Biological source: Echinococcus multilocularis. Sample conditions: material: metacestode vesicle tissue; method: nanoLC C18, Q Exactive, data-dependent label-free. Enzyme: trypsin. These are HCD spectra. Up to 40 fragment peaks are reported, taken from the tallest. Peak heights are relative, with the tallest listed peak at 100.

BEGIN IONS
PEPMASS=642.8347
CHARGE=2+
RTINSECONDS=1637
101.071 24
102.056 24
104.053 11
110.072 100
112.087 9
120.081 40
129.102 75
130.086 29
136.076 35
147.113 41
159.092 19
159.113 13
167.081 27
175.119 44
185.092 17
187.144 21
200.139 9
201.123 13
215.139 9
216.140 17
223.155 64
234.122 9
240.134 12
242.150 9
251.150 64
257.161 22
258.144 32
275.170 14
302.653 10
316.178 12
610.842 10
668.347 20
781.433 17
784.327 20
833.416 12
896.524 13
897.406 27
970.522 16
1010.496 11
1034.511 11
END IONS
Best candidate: HLM[+15.9949]GVDDLLQK
Confidence in the match: very high
Other contenders: none
Precursor mass error: +0.4 ppm; Intensity explained: 59%; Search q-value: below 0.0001; Source protein: Spectrin beta chain (EmuJ_000849000, A0A068YF82); Location: 545-555; Species: Echinococcus multilocularis; Stretches of unproven order: H1-L2, M3-D7
Peak annotations:
- 147.113: y1
- 275.170: y2
- 1034.511: y9
- 251.150: b2
- 784.327: b7
- 897.406: b8
- 1010.496: b9
- 129.102: y1-H2O
- 130.086: y1-NH3
- 257.161: y2-H2O
- 258.144: y2-NH3
- 970.522: y9-CH4SO
- 833.416: b8-CH4SO
- 223.155: a2
- 242.150: int. LQ
- 101.071: imm(Q)
- 104.053: imm(M)
- 110.072: imm(H)